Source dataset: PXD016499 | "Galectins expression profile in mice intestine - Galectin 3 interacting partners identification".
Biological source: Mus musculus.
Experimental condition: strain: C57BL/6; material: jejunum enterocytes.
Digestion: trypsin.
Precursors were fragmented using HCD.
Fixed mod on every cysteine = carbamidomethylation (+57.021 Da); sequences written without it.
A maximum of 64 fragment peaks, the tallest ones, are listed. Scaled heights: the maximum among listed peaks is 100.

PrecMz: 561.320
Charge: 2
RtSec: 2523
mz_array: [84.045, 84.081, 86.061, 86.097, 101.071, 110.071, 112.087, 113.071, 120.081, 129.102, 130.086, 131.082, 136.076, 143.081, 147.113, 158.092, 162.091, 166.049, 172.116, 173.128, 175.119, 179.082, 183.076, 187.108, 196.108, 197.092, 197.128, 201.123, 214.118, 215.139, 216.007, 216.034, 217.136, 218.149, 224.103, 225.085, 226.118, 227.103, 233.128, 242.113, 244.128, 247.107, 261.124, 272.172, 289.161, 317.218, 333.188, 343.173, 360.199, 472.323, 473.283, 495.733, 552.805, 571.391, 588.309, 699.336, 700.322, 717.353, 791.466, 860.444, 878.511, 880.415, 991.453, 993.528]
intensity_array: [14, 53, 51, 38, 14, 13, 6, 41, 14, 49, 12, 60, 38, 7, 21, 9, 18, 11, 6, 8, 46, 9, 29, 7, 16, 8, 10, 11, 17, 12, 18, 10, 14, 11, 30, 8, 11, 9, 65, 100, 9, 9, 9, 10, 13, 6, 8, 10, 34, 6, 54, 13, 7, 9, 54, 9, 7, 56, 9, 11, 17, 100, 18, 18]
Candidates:
1. KDSGYVIALR, 99%
Modified residues: none | Monoisotopic mass: 1120.6241 Da | Backbone bonds with an ion: 6 of 9 | From protein: Myosin XVB (Myo15b, I7HPW8) | Taxon: Mus musculus | Observed mass: 1120.625 Da
Fragment assignments: K-NH3 immonium = 84.081, L/I immonium = 86.097, R-NH3 immonium = 112.087, Y immonium = 136.076, y1-NH3 = 158.092, y1 = 175.119, b2-H2O = 226.118, b2-NH3 = 227.103, b2 = 244.128, y4 = 472.323, parent-NH3²⁺ = 552.805, y5 = 571.391, y7 = 791.466, y8 = 878.511, y9 = 993.528